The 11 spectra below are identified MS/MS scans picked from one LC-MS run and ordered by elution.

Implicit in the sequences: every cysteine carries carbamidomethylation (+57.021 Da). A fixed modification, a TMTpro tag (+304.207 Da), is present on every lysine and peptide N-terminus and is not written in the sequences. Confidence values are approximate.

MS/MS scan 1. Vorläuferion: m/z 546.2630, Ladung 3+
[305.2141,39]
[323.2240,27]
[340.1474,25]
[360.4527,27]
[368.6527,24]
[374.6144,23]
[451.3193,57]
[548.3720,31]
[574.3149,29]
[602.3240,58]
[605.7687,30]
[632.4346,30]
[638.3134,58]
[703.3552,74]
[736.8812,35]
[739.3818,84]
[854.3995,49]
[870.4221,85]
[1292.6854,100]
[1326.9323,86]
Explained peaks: 305.21 cleaved tag; 574.31 b3-CH4SO; 602.32 y5; 638.31 b3; 703.36 b4-CH4SO; 739.38 y6; 870.42 y7
Peptide candidates:
1. EM(+15.99)GEMHRELNA [very likely]
Precursor error: +0.1 ppm | Taxon: Homo sapiens

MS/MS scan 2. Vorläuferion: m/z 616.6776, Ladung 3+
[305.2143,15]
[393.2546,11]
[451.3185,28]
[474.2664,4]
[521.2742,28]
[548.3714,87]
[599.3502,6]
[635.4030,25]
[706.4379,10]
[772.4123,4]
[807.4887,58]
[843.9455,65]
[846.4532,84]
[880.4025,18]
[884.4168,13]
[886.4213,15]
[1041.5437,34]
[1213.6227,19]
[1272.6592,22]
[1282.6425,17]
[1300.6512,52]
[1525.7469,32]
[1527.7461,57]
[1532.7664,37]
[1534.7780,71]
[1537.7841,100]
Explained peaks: 305.21 cleaved tag; 451.32 y1; 521.27 b6^2+; 548.37 y2; 599.35 b2; 635.40 y3; 706.44 y4; 807.49 y5; 1041.54 b6; 1213.62 b8; 1272.66 a9; 1282.64 b9-H2O; 1300.65 b9
Peptide candidates:
1. FFRNGDTASPK [near certain]
Precursor error: -4.2 ppm | Taxon: Homo sapiens

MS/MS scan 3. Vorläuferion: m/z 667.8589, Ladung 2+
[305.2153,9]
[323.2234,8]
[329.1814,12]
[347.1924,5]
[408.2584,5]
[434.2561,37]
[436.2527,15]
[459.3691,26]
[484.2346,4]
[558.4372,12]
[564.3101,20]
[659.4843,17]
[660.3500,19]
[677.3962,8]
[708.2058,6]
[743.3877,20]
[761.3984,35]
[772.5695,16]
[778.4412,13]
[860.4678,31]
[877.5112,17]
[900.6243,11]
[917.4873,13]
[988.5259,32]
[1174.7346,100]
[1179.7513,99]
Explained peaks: 305.22 cleaved tag; 329.18 y3-H2O; 347.19 y3; 434.26 b1; 660.35 b3; 743.39 b4-H2O; 761.40 b4; 860.47 b5; 917.49 b6; 988.53 b7
Peptide candidates:
1. EPETVGAQSI [near certain]
Precursor error: -1.3 ppm | Taxon: Homo sapiens

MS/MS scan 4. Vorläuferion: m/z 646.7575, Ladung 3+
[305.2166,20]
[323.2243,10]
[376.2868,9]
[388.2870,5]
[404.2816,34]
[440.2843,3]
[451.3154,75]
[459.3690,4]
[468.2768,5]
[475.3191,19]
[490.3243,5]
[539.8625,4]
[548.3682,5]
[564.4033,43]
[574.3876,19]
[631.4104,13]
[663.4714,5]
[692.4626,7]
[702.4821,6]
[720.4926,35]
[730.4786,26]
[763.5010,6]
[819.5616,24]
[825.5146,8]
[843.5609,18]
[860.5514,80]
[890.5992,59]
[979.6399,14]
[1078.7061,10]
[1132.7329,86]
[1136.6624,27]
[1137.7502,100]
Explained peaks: 305.22 cleaved tag; 451.32 y1; 490.32 b3^2+; 539.86 b4^2+; 564.40 y2; 692.46 y3; 763.50 y4; 860.55 y5; 979.64 b3; 1078.71 b4
Peptide candidates:
1. KIEVPAQLK [near certain]
Precursor error: +0.6 ppm | Taxon: Homo sapiens

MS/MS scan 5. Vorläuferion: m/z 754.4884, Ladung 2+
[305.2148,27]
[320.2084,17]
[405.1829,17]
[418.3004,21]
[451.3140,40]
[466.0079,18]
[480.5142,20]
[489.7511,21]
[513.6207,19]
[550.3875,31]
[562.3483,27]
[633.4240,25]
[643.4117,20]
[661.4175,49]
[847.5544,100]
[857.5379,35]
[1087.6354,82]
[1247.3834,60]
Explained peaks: 305.21 cleaved tag; 418.30 b1; 451.31 y1; 550.39 y2; 562.35 b3; 633.42 y3-H2O; 643.41 b4-H2O; 661.42 b4; 847.55 y5; 857.54 b6
Peptide candidates:
1. LGSVPVTVK [near certain]
Precursor error: -0.5 ppm | Taxon: Homo sapiens

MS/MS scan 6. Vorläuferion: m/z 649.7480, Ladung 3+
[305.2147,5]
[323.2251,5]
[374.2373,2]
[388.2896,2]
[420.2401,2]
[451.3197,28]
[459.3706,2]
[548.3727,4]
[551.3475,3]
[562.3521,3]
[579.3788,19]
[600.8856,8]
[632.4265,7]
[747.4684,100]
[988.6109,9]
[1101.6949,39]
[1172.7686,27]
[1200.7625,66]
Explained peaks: 305.21 cleaved tag; 374.24 y4^2+; 420.24 b1; 451.32 y1; 551.35 b7^2+; 562.35 y2-NH3; 579.38 y2; 600.89 b8^2+; 747.47 y4; 988.61 b6; 1101.69 b7; 1172.77 a8; 1200.76 b8
Peptide candidates:
1. DRLSLVLVPAQK [near certain]
Precursor error: +2.5 ppm | Taxon: Homo sapiens

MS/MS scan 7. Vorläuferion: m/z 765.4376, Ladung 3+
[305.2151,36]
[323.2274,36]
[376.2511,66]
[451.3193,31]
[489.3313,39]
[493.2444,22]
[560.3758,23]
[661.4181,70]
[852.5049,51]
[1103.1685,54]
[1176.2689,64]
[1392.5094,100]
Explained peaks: 305.22 cleaved tag; 376.25 b1; 451.32 y1; 489.33 b2; 560.38 b3; 661.42 b4; 852.50 y4
Peptide candidates:
1. AIATPVQGVWDMRNK [very likely]
Precursor error: +2.1 ppm | Taxon: Homo sapiens

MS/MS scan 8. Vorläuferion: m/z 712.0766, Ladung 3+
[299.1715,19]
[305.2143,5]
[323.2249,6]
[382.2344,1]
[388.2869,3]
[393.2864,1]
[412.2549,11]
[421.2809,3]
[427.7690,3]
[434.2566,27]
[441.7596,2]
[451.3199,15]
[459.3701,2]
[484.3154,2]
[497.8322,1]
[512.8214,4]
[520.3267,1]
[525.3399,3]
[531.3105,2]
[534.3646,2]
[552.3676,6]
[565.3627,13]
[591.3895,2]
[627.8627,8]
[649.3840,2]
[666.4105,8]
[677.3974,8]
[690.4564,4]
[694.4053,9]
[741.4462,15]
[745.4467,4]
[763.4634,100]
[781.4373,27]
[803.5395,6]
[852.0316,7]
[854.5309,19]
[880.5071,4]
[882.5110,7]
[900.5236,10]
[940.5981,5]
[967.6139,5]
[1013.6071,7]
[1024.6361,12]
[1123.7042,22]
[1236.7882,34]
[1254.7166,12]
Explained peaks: 305.21 cleaved tag; 451.32 y1; 565.36 y2; 627.86 b8^2+; 677.40 b9^2+; 694.41 y3; 781.44 y4; 880.51 y5; 1254.72 b8
Peptide candidates:
1. RFAVFLSEVSENK [very likely]
Precursor error: +0.0 ppm

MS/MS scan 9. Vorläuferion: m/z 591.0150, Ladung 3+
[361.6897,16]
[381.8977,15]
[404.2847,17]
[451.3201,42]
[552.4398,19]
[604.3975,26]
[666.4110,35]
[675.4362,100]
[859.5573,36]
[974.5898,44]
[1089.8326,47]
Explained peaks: 404.28 b1; 451.32 y1; 604.40 b3; 666.41 y3; 675.44 b4; 859.56 b6; 974.59 b7
Peptide candidates:
1. VISALADMQSK [near certain]
Precursor error: +1.4 ppm | Taxon: Homo sapiens

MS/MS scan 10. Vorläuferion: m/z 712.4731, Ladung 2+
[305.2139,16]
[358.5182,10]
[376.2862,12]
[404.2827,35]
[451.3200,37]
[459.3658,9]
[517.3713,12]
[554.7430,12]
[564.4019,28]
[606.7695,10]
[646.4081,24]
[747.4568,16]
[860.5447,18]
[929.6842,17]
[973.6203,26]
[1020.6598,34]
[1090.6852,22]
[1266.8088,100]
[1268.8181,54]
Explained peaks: 305.21 cleaved tag; 376.29 a1; 404.28 b1; 451.32 y1; 517.37 b2; 564.40 y2; 646.41 b3; 747.46 b4; 860.54 b5; 973.62 b6; 1020.66 y6
Peptide candidates:
1. VLETILK [near certain]
Precursor error: +0.7 ppm | Taxon: Homo sapiens

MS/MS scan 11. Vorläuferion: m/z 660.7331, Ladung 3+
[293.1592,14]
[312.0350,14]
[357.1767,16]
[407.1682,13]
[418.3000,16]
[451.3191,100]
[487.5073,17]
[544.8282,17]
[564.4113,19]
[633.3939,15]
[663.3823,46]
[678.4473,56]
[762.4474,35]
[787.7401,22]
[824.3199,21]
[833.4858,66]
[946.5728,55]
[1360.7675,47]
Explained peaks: 357.18 INE internal; 418.30 b1; 451.32 y1; 564.41 y2; 663.38 b3; 678.45 y3; 762.45 b4; 833.49 b5; 946.57 b6
Peptide candidates:
1. LMNVAINELNIK [near certain]
Precursor error: +2.0 ppm | Taxon: Homo sapiens

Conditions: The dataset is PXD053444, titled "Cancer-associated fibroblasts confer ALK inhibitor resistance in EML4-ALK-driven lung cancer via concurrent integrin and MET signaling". The sample was prepared from Homo sapiens. Sample conditions: run type: fraction series; extract: whole proteome (no phospho-enrichment); tmt channels: vehicle (DMSO) or ALK inhibitor (AL1), monoculture or coculture with fibroblasts, 4 replicates each; fraction: 24. Enzyme: trypsin. Mass spectrometer: Q Exactive.